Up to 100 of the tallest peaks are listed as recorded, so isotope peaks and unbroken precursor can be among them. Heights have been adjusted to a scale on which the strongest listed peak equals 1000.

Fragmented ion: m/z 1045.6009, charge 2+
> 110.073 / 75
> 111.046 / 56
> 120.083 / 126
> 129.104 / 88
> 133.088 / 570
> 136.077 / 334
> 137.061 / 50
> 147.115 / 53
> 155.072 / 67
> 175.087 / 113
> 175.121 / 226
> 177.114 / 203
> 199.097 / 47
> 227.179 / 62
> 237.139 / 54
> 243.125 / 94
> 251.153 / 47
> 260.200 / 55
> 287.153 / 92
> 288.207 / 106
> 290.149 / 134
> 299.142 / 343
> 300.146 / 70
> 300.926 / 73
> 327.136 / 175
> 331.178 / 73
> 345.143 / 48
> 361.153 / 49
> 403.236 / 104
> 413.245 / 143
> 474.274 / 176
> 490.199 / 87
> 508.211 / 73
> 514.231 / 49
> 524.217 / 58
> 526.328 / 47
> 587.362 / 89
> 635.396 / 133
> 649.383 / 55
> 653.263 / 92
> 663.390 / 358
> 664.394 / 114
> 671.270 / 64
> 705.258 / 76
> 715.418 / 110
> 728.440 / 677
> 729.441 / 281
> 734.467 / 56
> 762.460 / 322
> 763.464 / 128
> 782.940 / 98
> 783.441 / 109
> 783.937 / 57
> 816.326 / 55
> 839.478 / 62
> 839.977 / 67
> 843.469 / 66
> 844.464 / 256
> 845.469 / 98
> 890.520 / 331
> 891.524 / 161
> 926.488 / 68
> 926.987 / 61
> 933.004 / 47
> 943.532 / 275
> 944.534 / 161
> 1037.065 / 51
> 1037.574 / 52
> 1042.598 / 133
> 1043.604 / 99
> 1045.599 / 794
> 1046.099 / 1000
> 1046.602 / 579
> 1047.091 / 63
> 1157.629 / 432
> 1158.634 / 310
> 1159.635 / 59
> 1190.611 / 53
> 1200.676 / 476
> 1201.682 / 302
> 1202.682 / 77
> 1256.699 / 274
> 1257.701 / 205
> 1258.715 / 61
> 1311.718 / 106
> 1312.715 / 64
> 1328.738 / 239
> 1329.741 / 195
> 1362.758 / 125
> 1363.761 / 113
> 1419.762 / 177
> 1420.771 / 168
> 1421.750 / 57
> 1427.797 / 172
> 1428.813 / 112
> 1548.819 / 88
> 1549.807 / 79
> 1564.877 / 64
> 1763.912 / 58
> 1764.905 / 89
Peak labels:
110.073 → H immonium
120.083 → F immonium
175.121 → y1
227.179 → b2
288.207 → y2
413.245 → b4
526.328 → b5
635.396 → a6
663.390 → b6
664.394 → b6 M+1
728.440 → y6
729.441 → y6 M+1
734.467 → a7
762.460 → b7
763.464 → b7 M+1
782.940 → y13++
783.441 → y13++ M+1
783.937 → y13++ M+2
839.478 → y14++
839.977 → y14++ M+1
843.469 → y7
890.520 → b8
891.524 → b8 M+1
1045.599 → precursor++
1046.099 → precursor++ M+1
1046.602 → precursor++ M+2
1200.676 → y10
1201.682 → y10 M+1
1202.682 → y10 M+2
1311.718 → y11-NH3
1312.715 → y11-NH3 M+1
1328.738 → y11
1329.741 → y11 M+1
1362.758 → b12
1363.761 → b12 M+1
1427.797 → y12
1564.877 → y13
Putative peptide: IIADLHVQPFIDPLTEIR (99%)
Modifications: none; Calculated monoisotopic mass: 2089.1572 Da; Precursor mass error: +14.4 ppm; Explained intensity: 52%; Cleavages seen: 10 of 17; Source protein: NH(3)-dependent NAD(+) synthetase (nadE, A0AB35FZU7); Location: 8-25

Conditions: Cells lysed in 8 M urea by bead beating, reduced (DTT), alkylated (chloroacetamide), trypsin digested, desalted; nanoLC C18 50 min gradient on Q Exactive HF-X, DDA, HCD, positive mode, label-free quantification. The enzyme used for digestion was trypsin. The instrument was Q Exactive HF-X, and the fragmentation method was HCD.